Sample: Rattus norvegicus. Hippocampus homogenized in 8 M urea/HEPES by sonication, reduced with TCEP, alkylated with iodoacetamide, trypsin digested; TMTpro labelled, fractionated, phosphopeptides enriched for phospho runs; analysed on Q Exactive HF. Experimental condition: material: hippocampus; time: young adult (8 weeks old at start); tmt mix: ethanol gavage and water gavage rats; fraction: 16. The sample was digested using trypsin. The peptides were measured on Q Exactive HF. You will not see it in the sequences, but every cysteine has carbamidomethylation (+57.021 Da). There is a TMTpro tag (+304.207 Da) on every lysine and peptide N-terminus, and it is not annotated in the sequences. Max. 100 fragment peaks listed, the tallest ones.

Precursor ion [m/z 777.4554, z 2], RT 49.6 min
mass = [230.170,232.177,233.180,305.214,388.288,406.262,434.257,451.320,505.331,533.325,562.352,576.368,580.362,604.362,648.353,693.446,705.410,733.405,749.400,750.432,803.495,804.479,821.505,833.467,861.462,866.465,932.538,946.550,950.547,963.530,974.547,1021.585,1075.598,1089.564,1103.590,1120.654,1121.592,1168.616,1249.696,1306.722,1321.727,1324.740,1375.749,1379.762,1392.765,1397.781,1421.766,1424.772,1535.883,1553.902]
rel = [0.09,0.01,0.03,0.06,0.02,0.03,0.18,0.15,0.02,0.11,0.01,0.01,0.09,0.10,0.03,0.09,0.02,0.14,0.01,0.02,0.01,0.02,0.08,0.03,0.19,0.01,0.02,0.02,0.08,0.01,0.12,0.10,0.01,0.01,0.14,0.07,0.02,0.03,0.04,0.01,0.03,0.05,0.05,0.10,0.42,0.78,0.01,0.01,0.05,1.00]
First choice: EVAEQLEK
Confidence in the match: 99%
PTMs: only the fixed ones; Elemental formula: C56[13C]14H118N12[15N]4O22; Precursor error: +0.3 ppm; Share of listed intensity explained: 61%; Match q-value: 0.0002; Stretches of unproven order: none
Peaks accounted for: 451.320: y1 +K, 580.362: y2 +E, 693.446: y3 +L, 821.505: y4 +Q, 950.547: y5 +E, 1021.585: y6 +A, 1120.654: y7 +V, 434.257: b1 +E, 533.325: b2 +V, 604.362: b3 +A, 733.405: b4 +E, 861.462: b5 +Q, 974.547: b6 +L, 1103.590: b7 +E, 562.352: y2-H2O, 803.495: y4-H2O, 804.479: y4-NH3, 932.538: y5-H2O, 406.262: a1, 505.331: a2, 576.368: a3, 705.410: a4, 833.467: a5, 946.550: a6, 1075.598: a7, 1553.902: parent, 305.214: whole tag